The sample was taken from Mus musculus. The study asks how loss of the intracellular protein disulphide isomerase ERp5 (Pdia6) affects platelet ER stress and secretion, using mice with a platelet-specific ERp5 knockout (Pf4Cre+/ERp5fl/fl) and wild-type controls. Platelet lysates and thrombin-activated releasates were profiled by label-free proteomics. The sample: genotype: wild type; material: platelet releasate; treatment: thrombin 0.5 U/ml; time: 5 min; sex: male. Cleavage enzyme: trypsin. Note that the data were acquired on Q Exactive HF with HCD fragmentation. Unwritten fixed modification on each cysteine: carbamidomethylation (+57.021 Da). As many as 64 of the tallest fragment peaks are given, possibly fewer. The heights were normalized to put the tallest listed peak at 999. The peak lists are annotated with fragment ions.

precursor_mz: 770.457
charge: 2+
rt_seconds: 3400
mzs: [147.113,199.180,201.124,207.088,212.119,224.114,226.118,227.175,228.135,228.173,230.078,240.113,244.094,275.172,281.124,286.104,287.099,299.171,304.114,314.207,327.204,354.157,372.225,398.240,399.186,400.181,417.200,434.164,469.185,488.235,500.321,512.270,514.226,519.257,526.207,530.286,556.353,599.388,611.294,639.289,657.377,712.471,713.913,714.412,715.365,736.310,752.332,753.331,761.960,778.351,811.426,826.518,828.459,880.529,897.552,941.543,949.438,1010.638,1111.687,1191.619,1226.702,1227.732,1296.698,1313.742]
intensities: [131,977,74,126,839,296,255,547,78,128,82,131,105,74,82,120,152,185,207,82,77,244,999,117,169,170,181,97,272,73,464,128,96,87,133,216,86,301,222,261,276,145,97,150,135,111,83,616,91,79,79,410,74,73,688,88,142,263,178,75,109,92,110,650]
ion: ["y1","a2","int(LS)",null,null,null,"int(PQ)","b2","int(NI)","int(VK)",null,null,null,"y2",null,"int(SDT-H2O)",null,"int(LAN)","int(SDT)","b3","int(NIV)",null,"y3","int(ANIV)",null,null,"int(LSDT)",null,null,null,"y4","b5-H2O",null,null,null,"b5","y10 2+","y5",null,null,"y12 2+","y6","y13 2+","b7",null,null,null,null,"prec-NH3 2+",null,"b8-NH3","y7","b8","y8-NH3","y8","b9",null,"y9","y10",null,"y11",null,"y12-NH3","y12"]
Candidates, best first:
* LLSDTLANIVKPQK (prob. 99%)
Chemical formula: C69H122N18O21; Matched intensity: 64%; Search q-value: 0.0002; Order not shown by the fragments: none